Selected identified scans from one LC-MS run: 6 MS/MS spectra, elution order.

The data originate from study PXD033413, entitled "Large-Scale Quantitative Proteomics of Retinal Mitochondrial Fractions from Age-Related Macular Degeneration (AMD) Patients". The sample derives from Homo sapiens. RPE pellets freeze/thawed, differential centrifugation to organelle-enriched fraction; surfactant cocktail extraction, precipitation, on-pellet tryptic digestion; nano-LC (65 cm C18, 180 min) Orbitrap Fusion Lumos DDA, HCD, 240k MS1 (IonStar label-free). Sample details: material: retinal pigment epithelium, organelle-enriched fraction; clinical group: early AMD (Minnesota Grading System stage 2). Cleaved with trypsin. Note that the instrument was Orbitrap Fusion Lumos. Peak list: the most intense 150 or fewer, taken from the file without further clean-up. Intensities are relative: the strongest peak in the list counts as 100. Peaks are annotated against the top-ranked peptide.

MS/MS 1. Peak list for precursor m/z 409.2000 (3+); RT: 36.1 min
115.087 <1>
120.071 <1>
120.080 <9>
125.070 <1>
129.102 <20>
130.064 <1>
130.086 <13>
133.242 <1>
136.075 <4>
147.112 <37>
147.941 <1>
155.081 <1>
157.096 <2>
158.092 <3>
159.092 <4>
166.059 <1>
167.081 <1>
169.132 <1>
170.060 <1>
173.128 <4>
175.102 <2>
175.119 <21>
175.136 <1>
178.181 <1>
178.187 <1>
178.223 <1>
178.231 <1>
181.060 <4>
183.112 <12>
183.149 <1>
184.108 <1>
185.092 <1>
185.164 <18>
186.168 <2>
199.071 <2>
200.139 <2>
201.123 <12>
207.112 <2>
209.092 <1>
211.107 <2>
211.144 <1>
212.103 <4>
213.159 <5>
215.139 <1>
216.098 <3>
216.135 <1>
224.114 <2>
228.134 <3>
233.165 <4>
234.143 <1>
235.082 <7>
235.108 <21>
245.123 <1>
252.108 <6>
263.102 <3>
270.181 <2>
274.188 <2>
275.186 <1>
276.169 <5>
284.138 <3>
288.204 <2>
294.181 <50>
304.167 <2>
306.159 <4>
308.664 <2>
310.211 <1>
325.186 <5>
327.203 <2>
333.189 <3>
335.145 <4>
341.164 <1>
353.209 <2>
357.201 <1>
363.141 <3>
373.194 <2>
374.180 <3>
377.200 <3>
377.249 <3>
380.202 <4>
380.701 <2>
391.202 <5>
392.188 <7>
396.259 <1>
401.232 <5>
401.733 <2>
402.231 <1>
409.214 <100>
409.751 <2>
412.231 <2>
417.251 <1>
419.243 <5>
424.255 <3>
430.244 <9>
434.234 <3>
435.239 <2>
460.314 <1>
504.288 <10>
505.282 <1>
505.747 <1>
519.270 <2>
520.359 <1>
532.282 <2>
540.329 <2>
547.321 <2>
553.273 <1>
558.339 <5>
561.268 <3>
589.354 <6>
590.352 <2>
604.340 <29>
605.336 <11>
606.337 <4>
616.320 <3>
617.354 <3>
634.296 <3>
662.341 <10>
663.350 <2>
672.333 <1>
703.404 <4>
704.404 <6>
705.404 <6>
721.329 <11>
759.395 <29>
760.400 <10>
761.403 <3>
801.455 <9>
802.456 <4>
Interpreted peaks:
158.092	y1-NH3
159.092	immonium W
175.119	y1
199.071	b2-NH3
216.098	b2
306.159	y2
380.202	y6^2
380.701	y6^2 13C
401.232	y3-H2O
419.243	y3
505.747	y8^2
561.268	y9-NH3^2
662.341	y5
663.350	y5 13C
759.395	y6
760.400	y6 13C
761.403	y6 13C2
Call: SQNHPGWLMR
Reliability: high
Other contenders: n/a
Formula: C53H80N18O14S | Error: -3.3 ppm | Intensity explained: 16%

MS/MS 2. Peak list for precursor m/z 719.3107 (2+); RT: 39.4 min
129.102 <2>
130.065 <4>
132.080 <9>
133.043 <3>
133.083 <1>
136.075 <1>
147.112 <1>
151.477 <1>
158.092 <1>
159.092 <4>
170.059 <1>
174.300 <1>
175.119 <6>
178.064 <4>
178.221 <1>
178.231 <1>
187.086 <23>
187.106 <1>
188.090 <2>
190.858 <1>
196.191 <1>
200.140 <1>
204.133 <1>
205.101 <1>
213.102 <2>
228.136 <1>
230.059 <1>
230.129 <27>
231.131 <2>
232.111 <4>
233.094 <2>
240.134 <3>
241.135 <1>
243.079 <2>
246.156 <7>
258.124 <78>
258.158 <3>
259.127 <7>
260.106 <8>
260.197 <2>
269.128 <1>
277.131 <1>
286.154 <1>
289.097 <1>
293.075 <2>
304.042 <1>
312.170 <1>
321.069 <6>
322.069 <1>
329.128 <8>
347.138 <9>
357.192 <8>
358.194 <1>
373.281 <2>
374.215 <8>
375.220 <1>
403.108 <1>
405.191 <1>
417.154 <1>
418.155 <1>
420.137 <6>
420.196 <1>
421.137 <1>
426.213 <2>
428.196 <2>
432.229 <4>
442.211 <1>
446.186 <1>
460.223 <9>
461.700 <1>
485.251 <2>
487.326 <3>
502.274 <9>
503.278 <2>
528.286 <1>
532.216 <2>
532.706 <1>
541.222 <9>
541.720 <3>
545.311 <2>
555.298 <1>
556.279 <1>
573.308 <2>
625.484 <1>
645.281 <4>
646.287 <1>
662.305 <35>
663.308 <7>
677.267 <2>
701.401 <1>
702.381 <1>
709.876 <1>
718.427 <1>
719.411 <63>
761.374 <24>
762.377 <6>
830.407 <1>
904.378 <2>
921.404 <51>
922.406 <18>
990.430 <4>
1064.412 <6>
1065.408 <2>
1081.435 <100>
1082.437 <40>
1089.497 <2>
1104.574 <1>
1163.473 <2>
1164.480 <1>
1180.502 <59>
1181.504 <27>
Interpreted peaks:
133.043	immonium C(cam)
158.092	y1-NH3
159.092	immonium W
175.119	y1
230.129	a2
231.131	a2 13C
232.111	int(VC(+57.02)-CO)
246.156	y2
258.124	b2
259.127	b2 13C
260.106	int(VC(+57.02))
286.154	int(WV)
289.097	int(C(+57.02)Q)
293.075	int(C(+57.02)C(+57.02)-CO)
321.069	int(C(+57.02)C(+57.02))
322.069	int(C(+57.02)C(+57.02)) 13C
357.192	b3
358.194	b3 13C
374.215	y3
375.220	y3 13C
417.154	int(C(+57.02)QQ)
420.137	int(VC(+57.02)C(+57.02))
421.137	int(VC(+57.02)C(+57.02)) 13C
446.186	int(WVC(+57.02))
485.251	y4-NH3
502.274	y4
503.278	y4 13C
532.706	y8-NH3^2
541.222	y8^2
541.720	y8^2 13C
645.281	y5-NH3
646.287	y5-NH3 13C
662.305	y5
663.308	y5 13C
761.374	y6
762.377	y6 13C
904.378	y7-NH3
921.404	y7
922.406	y7 13C
1064.412	b8
1065.408	b8 13C
1081.435	y8
1082.437	y8 13C
1163.473	y9-NH3
1164.480	y9-NH3 13C
1180.502	y9
1181.504	y9 13C
Call: AWVC(+57.02)C(+57.02)VC(+57.02)QQAR
Reliability: high
Other contenders: n/a
Formula: C58H92N20O17S3 | Error: -3.0 ppm | Intensity explained: 74%

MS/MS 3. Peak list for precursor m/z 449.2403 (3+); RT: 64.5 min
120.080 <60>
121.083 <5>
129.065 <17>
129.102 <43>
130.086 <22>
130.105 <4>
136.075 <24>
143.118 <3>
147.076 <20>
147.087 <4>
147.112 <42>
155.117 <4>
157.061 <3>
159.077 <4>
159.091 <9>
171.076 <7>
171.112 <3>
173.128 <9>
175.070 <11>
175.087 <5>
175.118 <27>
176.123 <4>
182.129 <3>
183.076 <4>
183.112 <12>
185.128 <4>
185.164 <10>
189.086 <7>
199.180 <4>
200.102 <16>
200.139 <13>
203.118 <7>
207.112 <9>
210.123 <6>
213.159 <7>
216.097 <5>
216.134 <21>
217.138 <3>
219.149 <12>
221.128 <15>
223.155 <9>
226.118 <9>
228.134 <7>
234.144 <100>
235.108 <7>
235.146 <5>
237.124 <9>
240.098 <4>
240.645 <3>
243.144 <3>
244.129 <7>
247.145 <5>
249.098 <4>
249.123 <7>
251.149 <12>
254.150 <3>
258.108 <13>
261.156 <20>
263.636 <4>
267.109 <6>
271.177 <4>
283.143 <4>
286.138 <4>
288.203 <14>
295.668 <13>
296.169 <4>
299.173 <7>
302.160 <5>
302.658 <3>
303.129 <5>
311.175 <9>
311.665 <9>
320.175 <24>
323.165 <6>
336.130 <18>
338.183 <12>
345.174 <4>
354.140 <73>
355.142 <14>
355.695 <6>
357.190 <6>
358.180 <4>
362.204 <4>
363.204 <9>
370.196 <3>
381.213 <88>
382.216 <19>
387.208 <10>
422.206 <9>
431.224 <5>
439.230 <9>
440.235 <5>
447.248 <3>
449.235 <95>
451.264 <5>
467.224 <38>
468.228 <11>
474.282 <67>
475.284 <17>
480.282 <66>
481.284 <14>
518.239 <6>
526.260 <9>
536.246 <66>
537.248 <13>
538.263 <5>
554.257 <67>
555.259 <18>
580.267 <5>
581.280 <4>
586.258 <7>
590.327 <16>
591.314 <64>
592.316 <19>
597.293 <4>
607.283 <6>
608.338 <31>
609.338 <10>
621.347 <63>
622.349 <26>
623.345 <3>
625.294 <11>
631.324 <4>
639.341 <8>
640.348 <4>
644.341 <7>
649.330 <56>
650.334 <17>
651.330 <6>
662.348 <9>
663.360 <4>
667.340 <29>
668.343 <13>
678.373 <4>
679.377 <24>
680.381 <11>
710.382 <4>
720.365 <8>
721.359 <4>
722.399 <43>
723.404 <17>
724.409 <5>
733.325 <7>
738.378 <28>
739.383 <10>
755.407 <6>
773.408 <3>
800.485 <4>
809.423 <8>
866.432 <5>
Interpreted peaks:
120.080	immonium F
121.083	immonium F 13C
129.102	y1-H2O
130.086	y1-NH3
130.105	y1-H2O 13C
147.112	y1
185.128	int(LA)
189.086	a2
200.102	int(AQ)
200.139	int(QV-CO)
207.112	int(FS-CO)
216.134	y2-H2O
217.138	y2-H2O 13C
219.149	int(VF-CO)
223.155	int(HI-CO)
228.134	int(QV)
234.144	y2
235.108	int(FS)
235.146	y2 13C
240.645	y4^2
247.145	int(VF)
249.098	int(EH-H2O)
251.149	int(HI)
267.109	int(EH)
295.668	y5-H2O^2
296.169	y5-H2O^2 13C
299.173	int(AQV)
336.130	b3-H2O
338.183	int(HIS)
354.140	b3
355.142	b3 13C
363.204	y3-H2O
381.213	y3
382.216	y3 13C
439.230	a4
440.235	a4 13C
451.264	int(HISL)
467.224	b4
468.228	b4 13C
480.282	y4
481.284	y4 13C
526.260	a5
536.246	b5-H2O
537.248	b5-H2O 13C
554.257	b5
555.259	b5 13C
590.327	y5-H2O
591.314	y5-NH3
592.316	y5-NH3 13C
608.338	y5
609.338	y5 13C
639.341	a6
640.348	a6 13C
649.330	b6-H2O
650.334	b6-H2O 13C
662.348	y6-NH3
667.340	b6
668.343	b6 13C
679.377	y6
680.381	y6 13C
710.382	a7
720.365	b7-H2O
738.378	b7
739.383	b7 13C
866.432	b8
Call: SEHISLAQVFSK
Reliability: high
Other contenders: n/a
Formula: C60H96N16O19 | Error: -3.5 ppm | Intensity explained: 60%

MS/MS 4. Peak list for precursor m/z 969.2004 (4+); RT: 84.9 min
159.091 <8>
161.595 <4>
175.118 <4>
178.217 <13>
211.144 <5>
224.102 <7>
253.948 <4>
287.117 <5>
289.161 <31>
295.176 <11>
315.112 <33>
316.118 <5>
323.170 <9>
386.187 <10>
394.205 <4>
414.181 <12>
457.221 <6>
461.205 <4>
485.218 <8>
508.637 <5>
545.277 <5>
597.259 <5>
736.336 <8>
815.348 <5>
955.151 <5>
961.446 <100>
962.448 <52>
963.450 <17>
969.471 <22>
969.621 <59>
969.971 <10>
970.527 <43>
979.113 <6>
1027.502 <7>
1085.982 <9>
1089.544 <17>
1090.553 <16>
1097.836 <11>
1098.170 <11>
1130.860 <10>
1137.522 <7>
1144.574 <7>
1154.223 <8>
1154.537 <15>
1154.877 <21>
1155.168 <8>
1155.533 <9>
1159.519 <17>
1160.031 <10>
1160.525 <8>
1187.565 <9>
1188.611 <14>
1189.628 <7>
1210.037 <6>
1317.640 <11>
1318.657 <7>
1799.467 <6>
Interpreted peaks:
159.091	immonium W
175.118	y1
287.117	a3
289.161	y2
315.112	b3
316.118	b3 13C
386.187	a4
414.181	b4
457.221	a5
461.205	y4
485.218	b5
545.277	y9^2
597.259	b11^2
736.336	y6
961.446	y8
962.448	y8 13C
963.450	y8 13C2
1089.544	y9
1090.553	y9 13C
1188.611	y10
1317.640	y11
Call: GPC(+57.02)VAVLEDHDKHVFGGFASC(+57.02)SWEVKPQFQGDNR
Reliability: fairly high
Other contenders: n/a
Formula: C170H249N49O52S2 | Error: -1.6 ppm | Intensity explained: 48%

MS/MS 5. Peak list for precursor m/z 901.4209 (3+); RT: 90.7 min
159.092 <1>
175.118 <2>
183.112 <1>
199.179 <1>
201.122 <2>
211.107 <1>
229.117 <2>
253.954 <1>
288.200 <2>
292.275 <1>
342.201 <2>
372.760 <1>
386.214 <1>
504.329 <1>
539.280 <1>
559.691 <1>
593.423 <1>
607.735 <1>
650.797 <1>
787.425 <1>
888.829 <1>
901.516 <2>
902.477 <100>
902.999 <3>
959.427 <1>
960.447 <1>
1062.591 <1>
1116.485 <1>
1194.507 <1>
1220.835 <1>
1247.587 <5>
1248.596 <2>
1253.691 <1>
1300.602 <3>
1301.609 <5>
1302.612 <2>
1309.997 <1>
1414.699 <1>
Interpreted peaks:
175.118	y1
201.122	a2
211.107	b2-H2O
229.117	b2
342.201	b3
386.214	y3
959.427	y8
1300.602	y11
1301.609	y11 13C
1302.612	y11 13C2
Call: EVLIQDSSEQC(+57.02)LPMISHDSFPNR
Reliability: fairly high
Other contenders: n/a
Formula: C114H180N32O40S2 | Error: -2.5 ppm | Intensity explained: 15%

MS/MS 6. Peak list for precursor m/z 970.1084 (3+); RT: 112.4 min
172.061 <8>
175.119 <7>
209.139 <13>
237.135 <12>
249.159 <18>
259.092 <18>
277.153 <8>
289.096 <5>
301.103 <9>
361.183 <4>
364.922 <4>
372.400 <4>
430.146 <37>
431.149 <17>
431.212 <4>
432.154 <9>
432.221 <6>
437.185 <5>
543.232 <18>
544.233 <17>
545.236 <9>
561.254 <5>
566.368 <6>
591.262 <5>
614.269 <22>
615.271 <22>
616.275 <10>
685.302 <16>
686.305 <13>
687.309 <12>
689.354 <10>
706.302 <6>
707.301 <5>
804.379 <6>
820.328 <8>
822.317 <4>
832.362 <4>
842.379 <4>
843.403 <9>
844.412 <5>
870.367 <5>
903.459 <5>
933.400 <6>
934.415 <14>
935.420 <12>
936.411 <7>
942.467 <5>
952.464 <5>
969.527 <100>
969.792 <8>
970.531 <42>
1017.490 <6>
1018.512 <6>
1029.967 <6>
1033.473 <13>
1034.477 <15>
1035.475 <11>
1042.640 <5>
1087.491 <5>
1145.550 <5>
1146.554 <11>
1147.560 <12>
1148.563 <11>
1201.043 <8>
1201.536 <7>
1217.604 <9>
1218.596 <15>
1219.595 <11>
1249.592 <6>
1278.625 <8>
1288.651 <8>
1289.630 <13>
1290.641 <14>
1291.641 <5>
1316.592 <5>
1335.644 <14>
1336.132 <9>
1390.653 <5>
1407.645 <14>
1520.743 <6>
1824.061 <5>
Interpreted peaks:
175.119	y1
249.159	a2
277.153	b2
289.096	int(C(+57.02)AG)
361.183	y3
432.221	y4
437.185	b3
561.254	y5
689.354	y6
804.379	y7
832.362	b8-H2O
903.459	y8
1017.490	y9
1029.967	y17^2
1087.491	y18^2
1146.554	y10-H2O
1147.560	y10-NH3
1148.563	y10-NH3 13C
1201.043	y21^2
1201.536	y21^2 13C
1278.625	y11
1316.592	y23^2
1407.645	y12
1520.743	y13
Call: YLC(+57.02)AGAVDFYNNLENFNVDKEAGER
Reliability: high
Other contenders: n/a
Formula: C127H186N34O43S | Error: -3.4 ppm | Intensity explained: 21%